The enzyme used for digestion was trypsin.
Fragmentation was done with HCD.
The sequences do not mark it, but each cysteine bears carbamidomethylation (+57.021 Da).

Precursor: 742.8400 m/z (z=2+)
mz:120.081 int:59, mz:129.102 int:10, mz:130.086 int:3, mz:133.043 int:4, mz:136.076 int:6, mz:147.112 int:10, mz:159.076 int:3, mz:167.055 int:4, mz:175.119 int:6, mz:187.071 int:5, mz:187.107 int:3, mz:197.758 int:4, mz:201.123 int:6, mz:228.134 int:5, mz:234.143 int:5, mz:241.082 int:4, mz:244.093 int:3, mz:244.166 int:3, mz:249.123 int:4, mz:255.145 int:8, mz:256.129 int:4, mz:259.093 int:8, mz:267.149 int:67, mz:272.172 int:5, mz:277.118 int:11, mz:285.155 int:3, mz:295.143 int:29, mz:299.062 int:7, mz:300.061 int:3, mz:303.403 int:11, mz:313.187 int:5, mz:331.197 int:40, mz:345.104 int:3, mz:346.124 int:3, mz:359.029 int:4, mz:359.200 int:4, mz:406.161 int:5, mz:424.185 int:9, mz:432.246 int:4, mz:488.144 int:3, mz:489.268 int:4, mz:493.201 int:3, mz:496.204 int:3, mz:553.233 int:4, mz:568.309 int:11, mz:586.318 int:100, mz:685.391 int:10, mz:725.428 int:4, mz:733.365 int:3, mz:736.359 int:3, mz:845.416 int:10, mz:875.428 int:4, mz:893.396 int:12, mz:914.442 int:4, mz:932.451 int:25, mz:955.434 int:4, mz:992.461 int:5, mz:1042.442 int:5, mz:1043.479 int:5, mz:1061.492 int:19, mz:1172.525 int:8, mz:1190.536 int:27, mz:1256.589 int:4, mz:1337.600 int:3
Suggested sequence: FFEESCVPGTPSK (prob. 99%)
Mods: only the fixed ones
Chemical formula: C66H97N15O22S
Calculated mass: 1483.6653 Da
Mass error: +0.1 ppm
Intensity explained: 78%
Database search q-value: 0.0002
Neutral mass: 1483.665 Da
Stretches of unproven order: none
What each peak is: 120.081 is F immonium | 129.102 is y1-H2O+ | 130.086 is y1-NH3+ | 133.043 is C(cam) immonium | 147.112 is y1+ | 159.076 is GT internal | 234.143 is y2+ | 241.082 is EE-H2O internal | 249.123 is FE-CO internal | 256.129 is PGT internal | 259.093 is EE internal | 267.149 is a2+ | 277.118 is FE internal | 295.143 is b2+ | 313.187 is y3-H2O+ | 331.197 is y3+ | 346.124 is EES internal | 406.161 is FEE internal | 424.185 is b3+ | 432.246 is y4+ | 489.268 is y5+ | 553.233 is b4+ | 568.309 is y6-H2O+ | 586.318 is y6+ | 685.391 is y7+ | 845.416 is y8+ | 914.442 is y9-H2O+ | 932.451 is y9+ | 1043.479 is y10-H2O+ | 1061.492 is y10+ | 1172.525 is y11-H2O+ | 1190.536 is y11+ | 1337.600 is y12+